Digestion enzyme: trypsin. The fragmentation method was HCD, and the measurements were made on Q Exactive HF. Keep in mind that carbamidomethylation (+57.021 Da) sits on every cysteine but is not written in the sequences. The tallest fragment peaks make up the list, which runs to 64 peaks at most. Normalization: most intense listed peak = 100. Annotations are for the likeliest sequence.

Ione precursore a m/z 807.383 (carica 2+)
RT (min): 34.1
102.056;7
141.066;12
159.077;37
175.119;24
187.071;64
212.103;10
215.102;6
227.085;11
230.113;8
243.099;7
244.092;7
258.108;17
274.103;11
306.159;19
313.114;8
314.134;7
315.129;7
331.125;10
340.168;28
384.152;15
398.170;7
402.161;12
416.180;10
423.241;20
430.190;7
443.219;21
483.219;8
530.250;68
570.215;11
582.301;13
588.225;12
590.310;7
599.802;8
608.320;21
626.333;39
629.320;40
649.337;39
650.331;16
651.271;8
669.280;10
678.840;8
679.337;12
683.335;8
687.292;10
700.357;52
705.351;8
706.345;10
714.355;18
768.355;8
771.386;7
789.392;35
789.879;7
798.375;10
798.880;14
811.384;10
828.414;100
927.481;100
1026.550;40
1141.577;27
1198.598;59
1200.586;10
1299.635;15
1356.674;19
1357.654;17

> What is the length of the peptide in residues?
16 residues long.

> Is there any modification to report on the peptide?
No, none.

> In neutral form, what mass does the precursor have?
1612.751 Da [(m/z − 1.00728) × 2].

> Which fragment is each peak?
175.119 y1 +R
306.159 y2 +M
443.219 y3 +H
530.250 y4 +S
629.320 y5 +V
700.357 y6 +A
828.414 y7 +Q
927.481 y8 +V
1026.550 y9 +V
1141.577 y10 +D
1198.598 y11 +G
599.802 y11(2+)
1299.635 y12 +T
650.331 y12(2+)
1356.674 y13 +G
678.840 y13(2+)
714.355 y14(2+) +A
187.071 b2 +GE
258.108 b3 +A
315.129 b4 +G
416.180 b5 +T
588.225 b7 +GD
687.292 b8 +V
683.335 y6-NH3
811.384 y7-NH3
705.351 y14-H2O(2+)
398.170 b5-H2O
570.215 b7-H2O
669.280 b8-H2O
768.355 b9-H2O
159.077 a2
230.113 a3
798.375 precursor-H2O(2+)
798.880 precursor-NH3(2+)
215.102 DV internal
274.103 TGD internal
331.125 GTGD internal
102.056 E immonium
679.337 y13(2+) iso1

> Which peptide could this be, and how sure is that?
1. GEAGTGDVVQAVSHMR	0.90

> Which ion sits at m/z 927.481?
What appears at m/z 927.481 is y8, namely the last 8 residues (VQAVSHMR), charge 1+.

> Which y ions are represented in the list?
y1, y2, y3, y4, y5, y6, y7, y8, y9, y10, y11, y12, y13 and y14.

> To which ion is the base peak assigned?
The peak at m/z 927.481 comes from y8, that is, the last 8 residues (VQAVSHMR), charge 1+.